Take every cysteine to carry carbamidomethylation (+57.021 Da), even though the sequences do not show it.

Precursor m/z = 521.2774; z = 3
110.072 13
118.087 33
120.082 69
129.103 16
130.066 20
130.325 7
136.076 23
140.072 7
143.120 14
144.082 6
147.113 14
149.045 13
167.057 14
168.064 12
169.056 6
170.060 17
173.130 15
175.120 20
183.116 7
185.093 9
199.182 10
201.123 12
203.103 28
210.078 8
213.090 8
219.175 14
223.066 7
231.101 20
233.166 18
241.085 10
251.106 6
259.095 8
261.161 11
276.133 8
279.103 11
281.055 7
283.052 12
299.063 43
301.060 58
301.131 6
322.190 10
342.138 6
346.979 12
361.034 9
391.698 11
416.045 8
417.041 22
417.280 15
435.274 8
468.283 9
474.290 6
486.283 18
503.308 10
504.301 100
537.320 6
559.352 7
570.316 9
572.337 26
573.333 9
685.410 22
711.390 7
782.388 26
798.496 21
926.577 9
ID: TEEEFQLLHIFR
Confidence: firm
Mods: none
Formula: C72H108N18O21
Precursor error: +10.7 ppm
Intensity explained: 26%
Backbone bonds with an ion: 9 of 11
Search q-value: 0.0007
Protein's organism: Homo sapiens
Measured neutral mass: 1560.810 Da
Stretches of unproven order: T1-E2
Assignments: 110.072 is imm(H), 120.082 is imm(F), 175.120 is y1+, 203.103 is a2+, 213.090 is b2-H2O+, 231.101 is b2+, 322.190 is y2+, 342.138 is b3-H2O+, 435.274 is y3+, 537.320 is y8++, 572.337 is y4+, 685.410 is y5+, 798.496 is y6+, 926.577 is y7+

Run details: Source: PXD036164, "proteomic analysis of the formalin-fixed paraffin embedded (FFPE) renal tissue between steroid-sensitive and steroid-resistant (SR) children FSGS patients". The sample derives from Homo sapiens. Conditions of this sample: material: kidney biopsy, formalin-fixed paraffin-embedded; clinical group: focal segmental glomerulosclerosis (children). The digesting enzyme was trypsin. Run on Q Exactive HF, fragmented with HCD.